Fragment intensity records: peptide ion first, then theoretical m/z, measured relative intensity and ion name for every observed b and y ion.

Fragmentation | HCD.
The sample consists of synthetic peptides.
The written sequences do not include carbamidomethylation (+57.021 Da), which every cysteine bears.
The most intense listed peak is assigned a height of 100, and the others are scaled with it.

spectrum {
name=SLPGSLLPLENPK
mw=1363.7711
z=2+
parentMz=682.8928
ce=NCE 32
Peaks
147.1128 / 1 y1
201.1234 / 4 b2
244.1656 / 5 y2
349.1976 / 2 y6++
355.1976 / 21 b4
358.2085 / 7 y3
487.2511 / 3 y4
582.8348 / 37 y11++
600.3351 / 3 y5
697.3879 / 100 y6
810.4720 / 26 y7
923.5560 / 7 y8
1010.5881 / 10 y9
1067.6095 / 19 y10
1164.6624 / 15 y11
}

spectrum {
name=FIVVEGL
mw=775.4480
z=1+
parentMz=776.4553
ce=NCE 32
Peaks
132.1019 / 5 y1
189.1234 / 5 y2
261.1598 / 100 b2
318.1660 / 7 y3
360.2282 / 75 b3
417.2344 / 6 y4
459.2966 / 9 b4
516.3028 / 2 y5
588.3392 / 2 b5
}

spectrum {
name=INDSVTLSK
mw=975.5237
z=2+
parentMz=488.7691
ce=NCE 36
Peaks
147.1128 / 23 y1
228.1343 / 28 b2
234.1448 / 95 y2
343.1612 / 11 b3
347.2289 / 50 y3
430.1932 / 1 b4
448.2766 / 100 y4
547.3450 / 29 y5
630.3093 / 4 b6
634.3770 / 45 y6
749.4039 / 65 y7
863.4469 / 92 y8
}

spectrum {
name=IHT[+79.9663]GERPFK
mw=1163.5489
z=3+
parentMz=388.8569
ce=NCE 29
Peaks
147.1128 / 34 y1
196.1206 / 4 y3++
251.1503 / 100 b2
274.1712 / 11 y4++
294.1812 / 13 y2
367.2032 / 28 y6++
387.6684 / 17 b6++
391.2340 / 28 y3
436.1947 / 8 b7++
509.7289 / 7 b8++
526.2397 / 57 y8++
547.3351 / 13 y4
676.3777 / 12 y5
733.3992 / 70 y6
914.4131 / 4 y7
}

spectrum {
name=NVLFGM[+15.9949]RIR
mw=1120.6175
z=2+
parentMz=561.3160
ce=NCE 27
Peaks
175.1190 / 67 y1
214.1186 / 100 b2
288.2030 / 16 y2
327.2027 / 52 b3
398.2184 / 9 y6++
444.3041 / 4 y3
454.7604 / 26 y7++
474.2711 / 6 b4
504.2946 / 10 y8++
648.3610 / 11 y5
795.4294 / 21 y6
834.4291 / 7 b7
908.5135 / 17 y7
947.5131 / 28 b8
}